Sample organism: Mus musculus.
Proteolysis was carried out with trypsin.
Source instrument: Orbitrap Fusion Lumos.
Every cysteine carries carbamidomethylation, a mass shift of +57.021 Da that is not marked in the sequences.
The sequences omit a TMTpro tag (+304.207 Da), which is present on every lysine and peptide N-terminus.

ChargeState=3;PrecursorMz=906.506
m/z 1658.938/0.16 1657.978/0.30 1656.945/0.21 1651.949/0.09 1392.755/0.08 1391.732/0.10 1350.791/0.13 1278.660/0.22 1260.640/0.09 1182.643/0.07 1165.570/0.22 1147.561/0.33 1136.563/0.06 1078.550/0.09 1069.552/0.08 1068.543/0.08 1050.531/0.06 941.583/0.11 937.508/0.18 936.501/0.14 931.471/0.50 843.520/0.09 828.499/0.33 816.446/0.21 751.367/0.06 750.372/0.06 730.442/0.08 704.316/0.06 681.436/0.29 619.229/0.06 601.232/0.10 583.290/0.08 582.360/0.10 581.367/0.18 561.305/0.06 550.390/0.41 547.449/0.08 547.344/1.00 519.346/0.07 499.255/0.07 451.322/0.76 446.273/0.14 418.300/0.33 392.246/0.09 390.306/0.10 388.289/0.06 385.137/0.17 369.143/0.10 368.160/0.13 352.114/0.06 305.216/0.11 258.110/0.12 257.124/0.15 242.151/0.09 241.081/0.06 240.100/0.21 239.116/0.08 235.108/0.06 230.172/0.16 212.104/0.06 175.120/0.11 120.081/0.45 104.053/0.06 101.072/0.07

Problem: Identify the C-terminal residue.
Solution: Residue: lysine (K).

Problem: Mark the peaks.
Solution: 451.322 -> y1 +K | 550.390 -> y2 +V | 681.436 -> y3 +M | 828.499 -> y4 +F | 941.583 -> y5 +I | 418.300 -> b1 +L | 547.344 -> b2 +E | 816.446 -> b5 +PGD | 931.471 -> b6 +D | 1078.550 -> b7 +F | 1165.570 -> b8 +S | 1278.660 -> b9 +L | 1391.732 -> b10 +I | 1147.561 -> b8-H2O | 1260.640 -> b9-H2O | 390.306 -> a1 | 519.346 -> a2 | 235.108 -> int FS | 240.100 -> int QE-H2O | 242.151 -> int IQ | 257.124 -> int QQ | 258.110 -> int QE | 385.137 -> int PGDD | 499.255 -> int IQQE | 101.072 -> Q immonium | 104.053 -> M immonium | 120.081 -> F immonium | 305.216 -> whole tag

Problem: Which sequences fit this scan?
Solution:
#1 LEPGDDFSLIQQEIFMVK (90%)

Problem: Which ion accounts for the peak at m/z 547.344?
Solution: Ion: b2. m/z: 547.344. Corresponds to the first 2 residues (LE), charge 1+.

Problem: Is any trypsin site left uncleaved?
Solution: Zero missed sites.

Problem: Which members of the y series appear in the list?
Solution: y1, y2, y3, y4 and y5.